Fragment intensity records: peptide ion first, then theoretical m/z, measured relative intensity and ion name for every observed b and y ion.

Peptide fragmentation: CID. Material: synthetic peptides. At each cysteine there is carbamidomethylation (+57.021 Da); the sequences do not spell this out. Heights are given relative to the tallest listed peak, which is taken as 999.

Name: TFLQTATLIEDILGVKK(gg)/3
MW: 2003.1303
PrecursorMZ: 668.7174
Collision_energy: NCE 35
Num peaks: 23
249.123 200 b2
261.156 60 y1
362.207 70 b3
389.251 130 y2
443.771 10 y7²⁺
488.319 90 y3
490.266 40 b4
545.341 549 y4
564.835 10 y9²⁺
591.314 30 b5
621.377 10 y10²⁺
658.425 160 y5
671.901 10 y11²⁺
763.398 20 b7
771.509 30 y6
821.972 380 y14²⁺
878.514 999 y15²⁺
886.536 40 y7
989.567 40 b9
1015.578 40 y8
1128.662 20 y9
1233.636 100 b11
1346.720 30 b12

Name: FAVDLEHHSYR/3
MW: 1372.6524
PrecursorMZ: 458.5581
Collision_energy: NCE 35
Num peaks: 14
175.119 10 y1
219.113 180 b2
281.640 20 y4²⁺
318.181 20 b3
350.170 40 y5²⁺
406.701 10 b7²⁺
414.691 40 y6²⁺
425.214 20 y3
433.208 30 b4
471.233 80 y7²⁺
528.747 240 y8²⁺
562.273 20 y4
578.281 999 y9²⁺
613.799 210 y10²⁺

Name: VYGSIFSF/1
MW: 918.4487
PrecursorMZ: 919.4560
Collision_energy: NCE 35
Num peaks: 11
263.139 50 b2
320.160 125 b3
400.187 225 y3
407.193 175 b4
513.271 200 y4
520.277 999 b5
600.303 100 y5
657.324 450 y6
667.345 974 b6
754.377 699 b7
820.388 200 y7

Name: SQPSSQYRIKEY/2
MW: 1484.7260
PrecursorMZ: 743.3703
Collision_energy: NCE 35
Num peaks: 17
216.098 20 b2
439.219 30 y3
543.783 20 y8²⁺
552.303 10 y4
588.312 20 b10²⁺
635.825 999 y10²⁺
652.833 220 b11²⁺
699.854 10 y11²⁺
708.404 40 y5
871.467 30 y6
934.438 20 b8
999.526 10 y7
1047.522 40 b9
1086.558 20 y8
1173.590 20 y9
1175.617 40 b10
1270.643 230 y10

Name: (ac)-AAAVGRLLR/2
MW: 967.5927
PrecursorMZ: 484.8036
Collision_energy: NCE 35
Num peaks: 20
175.119 519 y1
185.092 649 b2
256.129 709 b3
279.198 20 y4²⁺
284.664 10 b6²⁺
288.203 90 y2
307.708 40 y5²⁺
355.198 120 b4
357.243 100 y6²⁺
392.761 130 y7²⁺
401.287 190 y3
412.219 20 b5
428.280 190 y8²⁺
557.388 40 y4
568.320 160 b6
614.410 140 y5
681.404 220 b7
713.478 80 y6
784.515 20 y7
794.488 999 b8

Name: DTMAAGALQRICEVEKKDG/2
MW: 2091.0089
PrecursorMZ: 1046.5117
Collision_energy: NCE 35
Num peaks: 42
319.161 30 y3
348.122 10 b3
447.256 80 y4
490.197 30 b5
508.253 10 b10²⁺
547.218 20 b6
564.795 20 b11²⁺
576.299 50 y5
618.255 40 b7
644.810 10 b12²⁺
675.367 70 y6
709.332 30 b13²⁺
731.339 30 b8
737.888 20 y12²⁺
758.866 30 b14²⁺
773.406 30 y13²⁺
801.917 60 y14²⁺
804.410 40 y7
823.387 50 b15²⁺
837.436 50 y15²⁺
859.398 30 b9
872.954 80 y16²⁺
887.435 40 b16²⁺
938.474 60 y17²⁺
951.482 709 b17²⁺
964.440 80 y8
988.998 549 y18²⁺
1008.996 999 b18²⁺
1015.499 160 b10
1077.525 20 y9
1128.583 110 b11
1233.626 40 y10
1288.614 70 b12
1361.684 40 y11
1417.656 200 b13
1474.768 30 y12
1516.725 250 b14
1545.805 30 y13
1602.827 40 y14
1645.767 280 b15
1673.864 20 y15
1773.862 130 b16

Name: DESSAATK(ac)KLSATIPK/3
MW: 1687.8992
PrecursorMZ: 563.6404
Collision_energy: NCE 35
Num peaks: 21
244.166 30 y2
245.077 130 b2
332.109 20 b3
419.141 10 b4
429.276 20 y8²⁺
458.297 20 y4
480.735 10 b9²⁺
490.178 20 b5
514.329 10 y9²⁺
529.334 50 y5
537.277 70 b10²⁺
580.793 20 b11²⁺
600.372 70 y11²⁺
616.366 70 y6
635.890 70 y12²⁺
666.836 20 b13²⁺
679.406 190 y13²⁺
722.922 999 y14²⁺
729.451 30 y7
771.904 10 b15²⁺
787.443 10 y15²⁺

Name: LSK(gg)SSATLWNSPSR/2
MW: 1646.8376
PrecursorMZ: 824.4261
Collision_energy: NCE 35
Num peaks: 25
359.204 210 y3
443.261 190 b3
446.236 390 y4
530.293 130 b4
560.279 569 y5
603.299 10 y11²⁺
617.325 80 b5
645.328 10 b11²⁺
688.362 230 b6
693.854 20 b12²⁺
724.368 659 y12²⁺
737.370 20 b13²⁺
746.358 999 y6
767.884 380 y13²⁺
789.410 230 b7
859.442 460 y7
902.494 460 b8
960.490 579 y8
1031.527 310 y9
1088.573 320 b9
1118.559 490 y10
1202.616 200 b10
1205.591 699 y11
1289.648 220 b11
1473.733 30 b13

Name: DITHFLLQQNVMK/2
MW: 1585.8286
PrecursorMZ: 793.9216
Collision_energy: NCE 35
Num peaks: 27
278.153 100 y2
330.166 67 b3
467.225 200 b4
491.265 166 y4
548.793 67 b9²⁺
560.813 33 y9²⁺
605.814 133 b10²⁺
614.293 500 b5
619.323 300 y5
629.342 733 y10²⁺
655.349 233 b11²⁺
679.866 466 y11²⁺
720.869 200 b12²⁺
727.377 999 b6
736.408 366 y12²⁺
747.382 566 y6
840.461 466 b7
860.466 733 y7
968.520 300 b8
973.550 899 y8
1096.579 200 b9
1120.618 766 y9
1210.621 100 b10
1257.677 166 y10
1309.690 233 b11
1358.725 33 y11
1440.730 200 b12